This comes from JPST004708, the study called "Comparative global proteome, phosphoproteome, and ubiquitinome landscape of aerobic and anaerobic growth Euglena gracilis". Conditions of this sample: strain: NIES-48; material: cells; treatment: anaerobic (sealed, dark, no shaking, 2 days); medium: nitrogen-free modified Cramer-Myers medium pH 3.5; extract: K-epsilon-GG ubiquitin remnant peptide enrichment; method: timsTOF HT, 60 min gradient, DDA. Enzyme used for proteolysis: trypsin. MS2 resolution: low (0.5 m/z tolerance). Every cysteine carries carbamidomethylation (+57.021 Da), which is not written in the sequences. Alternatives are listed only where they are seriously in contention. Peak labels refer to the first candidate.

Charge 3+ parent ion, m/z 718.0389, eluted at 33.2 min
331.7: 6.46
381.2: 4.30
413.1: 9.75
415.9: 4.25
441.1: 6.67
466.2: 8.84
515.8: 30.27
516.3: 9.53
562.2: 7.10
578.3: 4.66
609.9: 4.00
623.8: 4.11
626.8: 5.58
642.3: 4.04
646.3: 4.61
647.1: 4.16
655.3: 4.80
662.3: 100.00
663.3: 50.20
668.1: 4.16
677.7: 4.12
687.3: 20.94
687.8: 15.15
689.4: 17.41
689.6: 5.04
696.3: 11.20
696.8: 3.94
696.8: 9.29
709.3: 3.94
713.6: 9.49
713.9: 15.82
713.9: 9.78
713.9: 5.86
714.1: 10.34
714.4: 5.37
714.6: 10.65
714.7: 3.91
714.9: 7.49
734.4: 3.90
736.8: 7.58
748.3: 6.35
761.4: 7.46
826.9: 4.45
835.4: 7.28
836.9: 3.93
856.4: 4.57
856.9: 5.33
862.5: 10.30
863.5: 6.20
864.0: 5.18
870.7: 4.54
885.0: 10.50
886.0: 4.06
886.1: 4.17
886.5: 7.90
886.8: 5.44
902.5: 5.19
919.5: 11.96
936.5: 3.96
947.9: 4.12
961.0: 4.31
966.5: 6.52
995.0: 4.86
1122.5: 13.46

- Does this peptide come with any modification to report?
  No reportable modification.

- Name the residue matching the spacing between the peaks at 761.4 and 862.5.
  Taking the difference yields 101.1, in agreement with threonine (T), residue mass 101.0.

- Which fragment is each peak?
  662.3: y7 | 663.3: y7 isotope | 515.8: y11²⁺ | 687.3: b13-H2O²⁺ | 1122.5: b10 | 696.3: b13²⁺ | 885.0: y18²⁺ | 862.5: y9 | 413.1: a4 | 466.2: y5 | 761.4: y8 | 441.1: b4 | 966.5: y19²⁺ | 863.5: y9 isotope | 995.0: y20²⁺ | 856.4: y17²⁺ | 961.0: b18²⁺

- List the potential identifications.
  YGYGPPRPAYPATVPVAYAAA, confident

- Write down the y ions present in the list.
  y5, y7, y8, y9, y11, y17, y18, y19 and y20.

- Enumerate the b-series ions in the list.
  b4, b10, b13 and b18.

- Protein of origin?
  Cytoskeletal protein (Q39720), residues 606 to 626.

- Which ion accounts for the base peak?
  For m/z 662.3, the assignment is y7: the last 7 residues (PVAYAAA), charge 1+.